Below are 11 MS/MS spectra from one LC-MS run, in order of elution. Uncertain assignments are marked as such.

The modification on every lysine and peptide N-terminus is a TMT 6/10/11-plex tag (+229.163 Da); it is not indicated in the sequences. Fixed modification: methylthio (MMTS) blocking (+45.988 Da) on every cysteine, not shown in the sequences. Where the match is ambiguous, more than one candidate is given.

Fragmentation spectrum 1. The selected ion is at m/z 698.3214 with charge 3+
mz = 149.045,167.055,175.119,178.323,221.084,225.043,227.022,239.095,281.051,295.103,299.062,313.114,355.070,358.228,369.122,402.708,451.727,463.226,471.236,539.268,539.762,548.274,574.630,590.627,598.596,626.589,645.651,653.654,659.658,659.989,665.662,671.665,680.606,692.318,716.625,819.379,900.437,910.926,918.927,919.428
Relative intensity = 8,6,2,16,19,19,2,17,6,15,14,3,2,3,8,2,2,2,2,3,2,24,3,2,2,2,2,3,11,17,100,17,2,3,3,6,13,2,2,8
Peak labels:
  175.12 y1
  358.23 b1
  402.71 y8²⁺
  463.23 y5
  471.24 y9²⁺
  539.27 y11-H2O²⁺
  539.76 y11-NH3²⁺
  548.27 y11²⁺
  665.66 prec-H3PO4³⁺
  692.32 prec-H2O³⁺
  819.38 y18-H3PO4²⁺
  900.44 b8-H3PO4
  910.93 b18-H3PO4²⁺
Putative peptide: QGSGSGQS[Phospho]PGHGQRGSGSR, probability 70%; or QGSGS[Phospho]GQSPGHGQRGSGSR, probability 10%; or QGS[Phospho]GSGQSPGHGQRGSGSR, probability 10%
Taxon: Homo sapiens

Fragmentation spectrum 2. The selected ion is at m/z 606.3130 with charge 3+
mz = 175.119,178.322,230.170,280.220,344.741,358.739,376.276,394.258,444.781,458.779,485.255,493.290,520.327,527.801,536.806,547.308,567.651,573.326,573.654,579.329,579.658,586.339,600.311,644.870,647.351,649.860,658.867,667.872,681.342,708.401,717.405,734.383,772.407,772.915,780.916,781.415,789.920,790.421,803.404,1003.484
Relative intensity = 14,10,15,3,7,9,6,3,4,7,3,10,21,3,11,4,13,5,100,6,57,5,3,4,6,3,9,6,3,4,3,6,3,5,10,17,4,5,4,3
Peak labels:
  175.12 y1
  230.17 whole tag
  358.74 b2²⁺
  394.26 b3²⁺
  458.78 b4²⁺
  493.29 b5-H3PO4²⁺
  536.81 b6-H3PO4²⁺
  573.65 prec-H3PO4³⁺
  600.31 prec-H2O³⁺
  647.35 y5
  658.87 b8-H3PO4²⁺
  708.40 b9-H3PO4²⁺
  734.38 y6
  772.92 b10-H3PO4²⁺
  803.40 y7-H3PO4
  1003.48 y9-H3PO4
Putative peptide: KEAES[Phospho]SPFVER, probability 98%
Mass error: -0.1 ppm
Taxon: Mus musculus

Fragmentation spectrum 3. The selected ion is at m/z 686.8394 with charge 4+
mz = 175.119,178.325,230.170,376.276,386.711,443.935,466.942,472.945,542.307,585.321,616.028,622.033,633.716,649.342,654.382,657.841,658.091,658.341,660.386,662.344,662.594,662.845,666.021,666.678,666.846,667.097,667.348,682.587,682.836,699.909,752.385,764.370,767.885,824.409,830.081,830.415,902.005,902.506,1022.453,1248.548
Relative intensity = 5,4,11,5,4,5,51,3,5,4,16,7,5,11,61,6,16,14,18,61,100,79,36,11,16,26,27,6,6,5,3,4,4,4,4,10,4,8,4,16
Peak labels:
  175.12 y1
  230.17 whole tag
  386.71 b4²⁺
  443.94 b7³⁺
  649.34 y5
  662.34 prec-H3PO4⁴⁺
  662.59 prec-H3PO4⁴⁺ isotope
  662.85 prec-H3PO4⁴⁺ 2nd isotope
  682.59 prec-NH3⁴⁺
  682.84 prec-NH3⁴⁺ isotope
  699.91 b8-H3PO4²⁺
  764.37 y6
  1022.45 y8
  1248.55 y10
Putative peptide: ERQESLKS[Phospho]PEEEDQQAFR, probability 75%; or ERQES[Phospho]LKSPEEEDQQAFR, probability 15%
Taxon: Mus musculus

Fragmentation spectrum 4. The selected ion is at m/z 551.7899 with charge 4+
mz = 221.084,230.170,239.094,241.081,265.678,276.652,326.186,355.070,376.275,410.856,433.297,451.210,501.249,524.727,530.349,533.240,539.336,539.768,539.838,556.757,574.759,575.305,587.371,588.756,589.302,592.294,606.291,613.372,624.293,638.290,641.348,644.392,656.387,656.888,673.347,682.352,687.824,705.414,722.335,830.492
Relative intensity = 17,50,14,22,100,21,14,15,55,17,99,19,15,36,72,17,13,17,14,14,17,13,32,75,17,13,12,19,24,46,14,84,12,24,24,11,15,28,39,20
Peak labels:
  230.17 whole tag
  265.68 y3²⁺
  376.28 y1
  433.30 y2
  451.21 b6²⁺
  524.73 b7²⁺
  530.35 y3
  539.77 b8-H3PO4²⁺
  587.37 y4
  588.76 b8²⁺
  589.30 b9-H3PO4²⁺
  638.29 b9²⁺
  644.39 y5
  682.35 b11-H3PO4²⁺
  687.82 b10²⁺
  722.34 b11-H2O²⁺
  830.49 y7
Putative peptide: SRGS[Phospho]FGM[Oxidation]QVVSVGGPGK, probability 70%; or S[Phospho]RGSFGM[Oxidation]QVVSVGGPGK, probability 30%
Taxon: Mus musculus

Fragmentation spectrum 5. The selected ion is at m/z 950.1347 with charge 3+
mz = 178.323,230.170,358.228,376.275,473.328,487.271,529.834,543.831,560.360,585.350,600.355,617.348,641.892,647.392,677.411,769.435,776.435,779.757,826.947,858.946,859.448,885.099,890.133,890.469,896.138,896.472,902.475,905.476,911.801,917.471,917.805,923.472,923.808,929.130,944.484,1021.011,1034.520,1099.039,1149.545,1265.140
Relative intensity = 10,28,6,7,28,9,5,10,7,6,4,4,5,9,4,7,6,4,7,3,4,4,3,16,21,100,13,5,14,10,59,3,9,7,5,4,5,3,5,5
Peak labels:
  230.17 whole tag
  358.23 b1
  376.28 y1
  473.33 y2
  487.27 b2
  543.83 b5²⁺
  560.36 y3
  600.36 b3
  617.35 b6²⁺
  647.39 y4
  776.44 y5
  858.95 b11-H3PO4²⁺
  859.45 b11-H3PO4²⁺ isotope
  905.48 y6
  917.47 prec-H3PO4³⁺
  923.47 b12-H3PO4²⁺
  1034.52 y7
  1149.55 y8
Putative peptide: QEIKEM[Oxidation]LAS[Phospho]DDEEESSPK, probability 99%
Mass error: +4.1 ppm
Taxon: Mus musculus

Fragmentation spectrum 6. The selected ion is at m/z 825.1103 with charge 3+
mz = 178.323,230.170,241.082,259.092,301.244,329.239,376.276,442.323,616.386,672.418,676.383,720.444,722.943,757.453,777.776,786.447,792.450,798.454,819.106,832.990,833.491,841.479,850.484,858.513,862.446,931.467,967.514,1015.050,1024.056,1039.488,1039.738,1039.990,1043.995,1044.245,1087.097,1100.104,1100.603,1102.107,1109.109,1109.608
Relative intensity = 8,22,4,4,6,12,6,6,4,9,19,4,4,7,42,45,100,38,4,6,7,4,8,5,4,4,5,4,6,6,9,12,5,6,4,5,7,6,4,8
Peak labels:
  230.17 whole tag
  301.24 a1
  329.24 b1
  376.28 y1
  442.32 b2
  616.39 b4
  672.42 b8²⁺
  676.38 y4
  722.94 b9²⁺
  757.45 b10-H3PO4²⁺
  792.45 prec-H3PO4³⁺
  819.11 prec-H2O³⁺
  850.48 b12-H3PO4²⁺
  858.51 b6
  862.45 y6
  931.47 y7-H3PO4
  967.51 y14-H3PO4²⁺
  1024.06 y15-H3PO4²⁺
Putative peptide: VISSIEQKTS[Phospho]ADGNEK, probability 95%
Mass error: +0.4 ppm
Taxon: Mus musculus

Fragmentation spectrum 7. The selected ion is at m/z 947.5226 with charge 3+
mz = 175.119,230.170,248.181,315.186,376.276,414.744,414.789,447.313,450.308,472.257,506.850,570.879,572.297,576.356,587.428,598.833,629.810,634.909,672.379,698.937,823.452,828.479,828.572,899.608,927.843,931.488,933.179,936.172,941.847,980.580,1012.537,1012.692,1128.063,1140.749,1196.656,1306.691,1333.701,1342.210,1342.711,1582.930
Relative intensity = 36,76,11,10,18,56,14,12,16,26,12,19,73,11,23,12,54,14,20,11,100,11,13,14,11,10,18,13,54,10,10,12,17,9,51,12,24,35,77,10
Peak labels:
  175.12 y1
  230.17 whole tag
  414.74 y7²⁺
  414.79 b3²⁺
  450.31 b4²⁺
  472.26 y8²⁺
  506.85 b5²⁺
  570.88 b6²⁺
  572.30 y10²⁺
  587.43 b1
  629.81 y11²⁺
  634.91 b7²⁺
  672.38 y6
  698.94 b8²⁺
  828.48 y7
  828.57 b3
  899.61 b4
  941.85 prec-NH3³⁺
  1012.69 b5
  1140.75 b6
  1582.93 b10
Putative peptide: KIQALQQQADDAEDRAQGLQR, probability 99%
Mass error: +5.4 ppm
Taxon: Mus musculus

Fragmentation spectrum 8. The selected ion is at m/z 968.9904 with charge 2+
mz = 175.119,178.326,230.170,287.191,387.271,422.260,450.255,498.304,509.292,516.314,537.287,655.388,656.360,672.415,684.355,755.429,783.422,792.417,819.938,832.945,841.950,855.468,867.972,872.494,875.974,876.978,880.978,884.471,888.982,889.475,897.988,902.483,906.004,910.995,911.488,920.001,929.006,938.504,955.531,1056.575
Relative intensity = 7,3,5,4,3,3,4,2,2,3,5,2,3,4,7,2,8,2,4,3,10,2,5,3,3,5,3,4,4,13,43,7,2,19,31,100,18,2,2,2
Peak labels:
  175.12 y1
  230.17 whole tag
  287.19 b1
  387.27 y3
  422.26 a2
  450.26 b2
  498.30 y4-H2O
  509.29 a3
  516.31 y4
  537.29 b3
  655.39 y5-NH3
  656.36 a4
  672.42 y5
  684.36 b4
  755.43 a5
  783.42 b5
  832.95 b13-H3PO4²⁺
  855.47 y7-NH3
  872.49 y7
  884.47 b6
  920.00 prec-H3PO4²⁺
  955.53 y8-H3PO4
  1056.58 y9-H3PO4
Putative peptide: GYSFVTT[Phospho]AEREIVR, probability 98%
Mass error: +0.2 ppm

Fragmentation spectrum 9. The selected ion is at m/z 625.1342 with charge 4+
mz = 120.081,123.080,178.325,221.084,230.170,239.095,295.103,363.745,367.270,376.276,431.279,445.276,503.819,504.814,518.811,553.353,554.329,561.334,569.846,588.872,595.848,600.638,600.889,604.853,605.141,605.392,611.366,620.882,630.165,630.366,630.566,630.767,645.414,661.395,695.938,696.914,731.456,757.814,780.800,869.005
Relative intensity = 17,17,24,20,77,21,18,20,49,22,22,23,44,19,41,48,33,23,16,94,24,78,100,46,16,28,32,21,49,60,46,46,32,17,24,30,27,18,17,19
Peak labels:
  120.08 immonium F
  230.17 whole tag
  363.75 b4²⁺
  367.27 y2²⁺
  376.28 y1
  445.28 b5²⁺
  503.82 y5²⁺
  518.81 b6²⁺
  553.35 y6²⁺
  554.33 b7²⁺
  588.87 y7²⁺
  595.85 b8-H2O²⁺
  604.85 b8²⁺
  620.88 prec-NH3⁴⁺
  645.41 y8²⁺
  661.40 b9²⁺
  695.94 y9²⁺
  696.91 b10²⁺
  731.46 y10²⁺
Putative peptide: RVIQYFATIAVTGDKK, probability 99%
Mass error: +1.6 ppm

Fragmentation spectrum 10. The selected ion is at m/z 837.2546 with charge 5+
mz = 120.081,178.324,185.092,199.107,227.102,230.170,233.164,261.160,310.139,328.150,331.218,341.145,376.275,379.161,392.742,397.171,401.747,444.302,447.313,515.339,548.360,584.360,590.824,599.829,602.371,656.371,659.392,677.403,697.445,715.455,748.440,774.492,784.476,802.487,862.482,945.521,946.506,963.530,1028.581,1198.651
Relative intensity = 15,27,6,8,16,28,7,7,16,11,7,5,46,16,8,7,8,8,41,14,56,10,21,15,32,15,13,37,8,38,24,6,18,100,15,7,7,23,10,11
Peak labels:
  120.08 immonium F
  185.09 internal-SP
  199.11 internal-PE-CO
  227.10 internal-PE
  230.17 whole tag
  233.16 internal-LF-CO
  261.16 internal-LF
  310.14 internal-PET-H2O
  328.15 internal-PET
  331.22 b1
  376.28 y1
  444.30 b2
  447.31 y2
  515.34 b3
  548.36 y3
  584.36 b4-H2O
  602.37 b4
  659.39 y4-H2O
  677.40 y4
  697.45 b5-H2O
  715.46 b5
  748.44 y5
  774.49 a6
  784.48 b6-H2O
  802.49 b6
  862.48 y6
  945.52 y7-H2O
  946.51 y7-NH3
  963.53 y7
  1028.58 b8
  1198.65 b10-H3PO4
Putative peptide: TLASLSPETS[Phospho]LFIIASKTFTTQETITNAETAK, probability 50%; or TLASLSPET[Phospho]SLFIIASKTFTTQETITNAETAK, probability 35%

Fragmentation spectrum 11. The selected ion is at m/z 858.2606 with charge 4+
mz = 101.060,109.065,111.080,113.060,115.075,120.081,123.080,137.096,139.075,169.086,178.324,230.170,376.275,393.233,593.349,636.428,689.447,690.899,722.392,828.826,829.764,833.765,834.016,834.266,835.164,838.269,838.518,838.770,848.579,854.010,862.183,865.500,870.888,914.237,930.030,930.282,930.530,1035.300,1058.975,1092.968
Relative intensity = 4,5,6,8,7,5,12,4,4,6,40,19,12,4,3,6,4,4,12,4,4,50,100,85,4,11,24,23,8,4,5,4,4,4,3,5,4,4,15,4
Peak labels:
  120.08 immonium F
  230.17 whole tag
  376.28 y1
  393.23 b1
  593.35 b3
  636.43 y3
  689.45 y8²⁺
  722.39 b4
  833.77 prec-H3PO4⁴⁺
  834.02 prec-H3PO4⁴⁺ isotope
  834.27 prec-H3PO4⁴⁺ 2nd isotope
  848.58 y5
  854.01 prec-NH3⁴⁺
Putative peptide: YSLEPVAAELKS[Phospho]LLGKDVLFLK, probability 90%
Mass error: +0.6 ppm
Taxon: Mus musculus

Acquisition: The sample analysed here came from Mus musculus. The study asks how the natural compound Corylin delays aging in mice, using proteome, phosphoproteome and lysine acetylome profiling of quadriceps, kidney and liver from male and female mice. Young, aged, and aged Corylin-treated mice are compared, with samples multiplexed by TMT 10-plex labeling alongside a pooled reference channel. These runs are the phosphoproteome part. Sample details: strain: C57BL/6J; material: quadriceps muscle; extract: TiO2 phosphopeptide enrichment (acetyl-lysine flow-through); sex: male; mixed groups: young, aged, aged + Corylin, pooled reference. Enzymatic digestion was performed using trypsin. The peptides were measured on Orbitrap Fusion Lumos.